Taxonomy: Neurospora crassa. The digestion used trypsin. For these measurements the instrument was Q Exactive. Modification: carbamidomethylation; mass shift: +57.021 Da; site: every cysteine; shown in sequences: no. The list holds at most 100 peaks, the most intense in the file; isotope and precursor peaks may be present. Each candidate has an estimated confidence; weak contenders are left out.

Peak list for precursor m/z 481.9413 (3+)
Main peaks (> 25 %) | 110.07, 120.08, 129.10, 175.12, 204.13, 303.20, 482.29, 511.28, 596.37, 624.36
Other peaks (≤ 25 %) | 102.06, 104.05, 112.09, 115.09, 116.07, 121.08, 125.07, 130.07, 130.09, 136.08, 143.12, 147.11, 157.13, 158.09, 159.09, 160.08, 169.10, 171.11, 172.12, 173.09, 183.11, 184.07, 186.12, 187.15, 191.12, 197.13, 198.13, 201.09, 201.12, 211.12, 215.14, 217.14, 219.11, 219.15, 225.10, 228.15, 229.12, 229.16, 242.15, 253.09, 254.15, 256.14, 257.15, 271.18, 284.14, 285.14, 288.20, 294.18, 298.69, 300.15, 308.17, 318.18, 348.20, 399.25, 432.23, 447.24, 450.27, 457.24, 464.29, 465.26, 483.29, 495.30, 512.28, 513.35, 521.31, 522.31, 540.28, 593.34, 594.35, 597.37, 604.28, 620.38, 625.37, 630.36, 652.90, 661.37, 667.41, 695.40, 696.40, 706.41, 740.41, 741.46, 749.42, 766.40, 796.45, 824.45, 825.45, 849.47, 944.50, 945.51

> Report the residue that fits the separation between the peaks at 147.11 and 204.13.
The gap amounts to 57.02; the matching residue is glycine (G) at residue mass 57.02.

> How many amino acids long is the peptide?
It has 13 residues.

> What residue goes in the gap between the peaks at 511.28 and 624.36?
Subtraction gives 113.08, which matches the residue mass of leucine or isoleucine (L/I) (113.08).

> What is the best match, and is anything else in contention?
ARPWLAEVAFVGK [0.99]

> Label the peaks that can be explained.
imm. E	102.06
imm. R-17	112.09
imm. F	120.08
imm. F 13C	121.08
y1-18	129.10
y1-17	130.09
y1	147.11
imm. W	159.09
y2-18	186.12
y2	204.13
b2-17	211.12
b2	228.15
b4(2+)	256.14
internal AEV	300.15
y3	303.20
b3-17	308.17
internal VAF	318.18
b6(2+)	348.20
y4	450.27
a4	483.29
b4	511.28
b4 13C	512.28
y5	521.31
a5	596.37
a5 13C	597.37
y6	620.38
b5	624.36
b5 13C	625.37
a6	667.41
b6	695.40
b6 13C	696.40
y7	749.42
a7	796.45
b7	824.45
b7 13C	825.45

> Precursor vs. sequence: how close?
The error is -0.9 ppm relative to the theoretical m/z of 481.9417.

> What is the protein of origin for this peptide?
Sulfite reductase [NADPH] subunit beta (cys-4, Q7S8U6), residues 1443 to 1455.